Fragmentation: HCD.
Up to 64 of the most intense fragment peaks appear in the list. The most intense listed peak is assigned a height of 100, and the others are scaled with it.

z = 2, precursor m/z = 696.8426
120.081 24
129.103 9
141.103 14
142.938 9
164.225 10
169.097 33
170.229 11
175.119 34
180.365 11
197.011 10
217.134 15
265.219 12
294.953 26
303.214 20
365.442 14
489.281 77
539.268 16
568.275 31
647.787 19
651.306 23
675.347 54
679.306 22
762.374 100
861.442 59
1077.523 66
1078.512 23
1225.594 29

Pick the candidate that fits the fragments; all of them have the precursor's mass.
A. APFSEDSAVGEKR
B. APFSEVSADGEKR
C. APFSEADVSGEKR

Answer: B

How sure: 99%
Peak identities: 120.081 is imm F | 141.103 is a_2 | 169.097 is b_2 | 175.119 is y_1 | 303.214 is y_2 | 489.281 is y_4 | 539.268 is y_10^2+ | 675.347 is y_6 | 762.374 is y_7 | 861.442 is y_8 | 1077.523 is y_10